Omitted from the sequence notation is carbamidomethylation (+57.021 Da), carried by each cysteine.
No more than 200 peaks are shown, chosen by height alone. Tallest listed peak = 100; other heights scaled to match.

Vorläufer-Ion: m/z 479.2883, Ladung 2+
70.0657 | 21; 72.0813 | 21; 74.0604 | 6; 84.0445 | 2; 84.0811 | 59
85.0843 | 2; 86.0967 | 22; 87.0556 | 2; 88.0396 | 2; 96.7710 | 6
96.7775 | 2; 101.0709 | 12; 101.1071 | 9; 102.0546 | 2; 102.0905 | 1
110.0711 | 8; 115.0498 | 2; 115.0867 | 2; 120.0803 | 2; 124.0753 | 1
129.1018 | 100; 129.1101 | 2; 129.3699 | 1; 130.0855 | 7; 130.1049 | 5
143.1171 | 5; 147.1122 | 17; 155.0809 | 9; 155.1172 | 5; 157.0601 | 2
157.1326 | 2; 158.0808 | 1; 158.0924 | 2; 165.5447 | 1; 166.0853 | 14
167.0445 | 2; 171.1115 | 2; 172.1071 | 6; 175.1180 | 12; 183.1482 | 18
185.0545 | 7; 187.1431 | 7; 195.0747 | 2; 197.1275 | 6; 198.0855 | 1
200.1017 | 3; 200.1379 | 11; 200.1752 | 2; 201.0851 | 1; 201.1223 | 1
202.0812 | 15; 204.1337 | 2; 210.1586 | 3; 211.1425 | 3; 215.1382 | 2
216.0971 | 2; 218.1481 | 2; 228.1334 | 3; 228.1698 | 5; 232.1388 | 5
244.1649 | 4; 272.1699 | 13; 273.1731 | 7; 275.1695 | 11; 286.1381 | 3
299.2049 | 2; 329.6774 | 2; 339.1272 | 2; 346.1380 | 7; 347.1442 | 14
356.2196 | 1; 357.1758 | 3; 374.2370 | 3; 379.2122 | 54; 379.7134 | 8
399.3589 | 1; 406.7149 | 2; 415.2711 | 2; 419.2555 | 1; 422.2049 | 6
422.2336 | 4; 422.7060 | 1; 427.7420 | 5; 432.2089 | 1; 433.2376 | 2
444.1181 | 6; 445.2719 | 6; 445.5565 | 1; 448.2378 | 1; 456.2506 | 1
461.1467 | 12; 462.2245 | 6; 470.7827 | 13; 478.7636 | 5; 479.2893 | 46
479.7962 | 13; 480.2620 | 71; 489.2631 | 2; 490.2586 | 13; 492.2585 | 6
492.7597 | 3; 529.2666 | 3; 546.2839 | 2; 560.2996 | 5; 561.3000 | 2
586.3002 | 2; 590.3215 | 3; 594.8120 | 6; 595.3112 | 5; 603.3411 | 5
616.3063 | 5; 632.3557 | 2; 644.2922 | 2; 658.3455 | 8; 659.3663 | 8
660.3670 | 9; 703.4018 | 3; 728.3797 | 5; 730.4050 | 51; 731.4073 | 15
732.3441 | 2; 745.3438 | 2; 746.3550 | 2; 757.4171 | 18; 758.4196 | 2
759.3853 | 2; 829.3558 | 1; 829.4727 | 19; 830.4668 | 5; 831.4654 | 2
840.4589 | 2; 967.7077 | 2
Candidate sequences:
* KVAVDAVGAK - 99%
Modifications: none; Monoisotopic mass: 956.5655 Da; Share of listed intensity explained: 40%; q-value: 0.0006; Observed mass: 956.562 Da
Assignments:
72.0813  immonium V
84.0811  immonium K-NH3
85.0843  immonium K-NH3 13C
88.0396  immonium D
101.1071  a1
129.1018  y1-H2O
130.0855  y1-NH3
147.1122  y1
200.1379  y2-H2O
200.1752  a2
201.1223  y2-NH3
210.1586  b2-H2O
211.1425  b2-NH3
218.1481  y2
228.1334  int(AVG)
228.1698  b2
275.1695  y3
286.1381  int(AVD)
299.2049  b3
357.1758  int(AVDA)
374.2370  y4
445.2719  y5
479.2893  precursor++
560.2996  y6
561.3000  y6 13C
659.3663  y7
730.4050  y8
731.4073  y8 13C
829.4727  y9

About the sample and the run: Experimental condition: organism: Synechococcus; treatment: cyanophage infection. Proteolysis: trypsin. The peptide ions were fragmented by HCD; the mass spectrometer was Q Exactive.